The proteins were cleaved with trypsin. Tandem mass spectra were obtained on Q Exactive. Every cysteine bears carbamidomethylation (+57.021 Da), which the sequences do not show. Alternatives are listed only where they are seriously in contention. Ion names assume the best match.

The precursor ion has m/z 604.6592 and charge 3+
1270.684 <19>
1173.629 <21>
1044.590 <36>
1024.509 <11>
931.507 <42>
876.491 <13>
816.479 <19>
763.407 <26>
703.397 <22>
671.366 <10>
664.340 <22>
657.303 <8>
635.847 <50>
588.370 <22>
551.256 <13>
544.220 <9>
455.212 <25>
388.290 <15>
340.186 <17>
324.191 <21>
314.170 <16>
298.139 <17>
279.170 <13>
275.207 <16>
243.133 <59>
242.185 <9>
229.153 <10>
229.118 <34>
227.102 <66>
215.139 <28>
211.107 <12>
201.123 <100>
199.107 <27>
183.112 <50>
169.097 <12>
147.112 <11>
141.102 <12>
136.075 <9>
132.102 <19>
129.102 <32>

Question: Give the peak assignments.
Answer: a2 at 201.123, int. PE at 227.102, int. LE at 243.133, y11(2+) at 635.847, y8 at 931.507, y9 at 1044.590, b2 at 229.118, y1-H2O at 129.102, int. LE-CO at 215.139, int. PE-CO at 199.107, int. PEID at 455.212, y6 at 703.397, y5 at 588.370, b3-H2O at 324.191, y10 at 1173.629, y7 at 816.479, y11 at 1270.684, int. EAP at 298.139, int. PEI at 340.186, int. LEA at 314.170, y2 at 275.207, y3 at 388.290, int. AP-CO at 141.102, int. AP at 169.097, b2-H2O at 211.107, y1 at 147.112, y12(2+) at 671.366, int. LK at 242.185

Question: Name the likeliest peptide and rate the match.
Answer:
- EVLEAPEIDLDAELKK (firm, 99%)

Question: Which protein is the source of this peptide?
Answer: Titin isoform X1 (ttn.1, A0AC58GHJ4), residues 12879 to 12894.

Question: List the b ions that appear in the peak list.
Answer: b2.

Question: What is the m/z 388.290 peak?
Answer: m/z: 388.290 | Ion: y3 | Description: the last 3 residues (LKK), charge 1+

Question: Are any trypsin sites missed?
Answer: The missed-cleavage count is 1, with no cut after K15.